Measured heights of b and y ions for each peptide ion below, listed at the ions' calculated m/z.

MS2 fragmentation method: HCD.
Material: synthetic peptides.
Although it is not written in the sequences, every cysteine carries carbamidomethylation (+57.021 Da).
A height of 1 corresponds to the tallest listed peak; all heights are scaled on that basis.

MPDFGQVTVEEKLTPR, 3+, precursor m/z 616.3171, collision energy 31
• 175.119/0.50 <y1>
• 272.172/0.12 <y2>
• 344.127/0.21 <b3>
• 372.224/0.12 <y6 2+>
• 373.219/0.48 <y3>
• 486.303/0.81 <y4>
• 536.803/0.37 <y9 2+>
• 614.398/0.19 <y5>
• 650.367/0.12 <y11 2+>
• 678.878/0.81 <y12 2+>
• 743.441/0.38 <y6>
• 752.412/0.86 <y13 2+>
• 809.925/0.85 <y14 2+>
• 858.452/0.85 <y15 2+>
• 872.484/0.81 <y7>
• 971.552/0.50 <y8>
• 1072.600/1.00 <y9>
• 1171.668/0.33 <y10>

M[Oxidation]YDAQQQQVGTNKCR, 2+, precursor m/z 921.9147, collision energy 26
• 175.119/0.06 <y1>
• 311.106/0.11 <b2>
• 335.150/0.10 <y2>
• 426.133/0.07 <b3>
• 463.245/0.06 <y3>
• 497.170/0.08 <b4>
• 577.287/0.07 <y4>
• 625.229/0.09 <b5>
• 678.335/0.08 <y5>
• 709.352/1.00 <y12 2+>
• 735.357/0.92 <y6>
• 753.287/0.08 <b6>
• 766.865/0.37 <y13 2+>
• 834.425/0.26 <y7>
• 962.484/0.30 <y8>
• 1090.542/0.29 <y9>
• 1108.473/0.11 <b9>
• 1218.601/0.18 <y10>
• 1346.659/0.08 <y11>

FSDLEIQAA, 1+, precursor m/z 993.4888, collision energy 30
• 235.108/0.10 <b2>
• 289.151/0.16 <y3>
• 350.135/0.96 <b3>
• 402.235/0.08 <y4>
• 463.219/0.39 <b4>
• 592.261/1.00 <b5>
• 705.345/0.26 <b6>
• 833.404/0.06 <b7>
• 904.441/0.05 <b8>

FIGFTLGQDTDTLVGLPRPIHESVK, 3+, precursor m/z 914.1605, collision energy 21
• 261.160/0.18 <b2>
• 566.297/0.18 <b5>
• 679.381/0.18 <b6>
• 939.010/0.18 <y17 2+>
• 1003.039/0.18 <y18 2+>
• 1031.550/1.00 <y19 2+>
• 1088.092/0.36 <y20 2+>
• 1138.616/0.45 <y21 2+>
• 1240.661/0.36 <y23 2+>

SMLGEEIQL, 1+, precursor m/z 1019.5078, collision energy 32
• 132.102/0.03 <y1>
• 219.080/1.00 <b2>
• 260.160/0.47 <y2>
• 332.164/0.44 <b3>
• 373.245/0.13 <y3>
• 389.185/0.31 <b4>
• 518.228/0.53 <b5>
• 647.271/0.82 <b6>
• 760.355/0.18 <b7>
• 888.413/0.03 <b8>

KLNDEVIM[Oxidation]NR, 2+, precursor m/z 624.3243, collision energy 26
• 175.119/0.03 <y1>
• 242.186/0.24 <b2>
• 289.162/0.06 <y2>
• 356.229/0.09 <b3>
• 436.197/0.15 <y3>
• 471.256/0.46 <b4>
• 549.281/0.33 <y4>
• 560.277/0.10 <y9 2+>
• 600.299/0.06 <b5>
• 648.350/0.32 <y5>
• 699.367/0.14 <b6>
• 777.392/0.61 <y6>
• 812.451/0.10 <b7>
• 892.419/0.27 <y7>
• 1006.462/1.00 <y8>
• 1119.546/0.70 <y9>

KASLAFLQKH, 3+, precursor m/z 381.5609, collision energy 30
• 156.077/1.00 <y1>
• 200.139/0.10 <b2>
• 263.161/0.17 <y4 2+>
• 284.172/0.44 <y2>
• 287.171/0.07 <b3>
• 336.695/0.17 <y5 2+>
• 372.214/0.08 <y6 2+>
• 400.255/0.25 <b4>
• 412.230/0.27 <y3>
• 428.756/0.08 <y7 2+>
• 471.293/0.42 <b5>
• 472.272/0.14 <y8 2+>
• 507.790/0.14 <y9 2+>
• 525.314/0.44 <y4>
• 618.361/0.20 <b6>
• 672.383/0.29 <y5>
• 731.445/0.05 <b7>
• 743.420/0.22 <y6>

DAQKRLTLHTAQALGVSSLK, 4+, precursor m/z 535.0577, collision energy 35
• 147.113/0.69 <y1>
• 187.071/0.09 <b2>
• 260.197/0.22 <y2>
• 267.168/0.01 <y5 2+>
• 300.167/0.03 <b5 2+>
• 315.130/0.02 <b3>
• 347.229/0.13 <y3>
• 352.221/0.05 <y7 2+>
• 355.205/0.12 <b9 3+>
• 388.888/0.19 <b10 3+>
• 407.233/0.04 <b7 2+>
• 412.567/0.10 <b11 3+>
• 434.261/0.49 <y4>
• 442.258/0.03 <y13 3+>
• 451.769/0.01 <y9 2+>
• 455.253/0.54 <b12 3+>
• 463.775/0.05 <b8 2+>
• 478.932/0.18 <b13 3+>
• 487.287/0.02 <y10 2+>
• 513.635/0.03 <y15 3+>
• 516.627/0.02 <b14 3+>
• 532.304/0.36 <b9 2+>
• 533.329/0.18 <y5>
• 535.634/0.18 <b15 3+>
• 582.828/0.17 <b10 2+>
• 590.351/1.00 <y6>
• 599.326/0.03 <b5>
• 606.341/0.03 <y12 2+>
• 618.346/0.50 <b11 2+>
• 662.883/0.03 <y13 2+>
• 664.373/0.03 <b19 3+>
• 682.376/0.48 <b12 2+>
• 703.435/0.19 <y7>
• 717.894/0.46 <b13 2+>
• 774.472/0.13 <y8>
• 802.947/0.09 <b15 2+>
• 902.531/0.04 <y9>
• 926.542/0.02 <b8>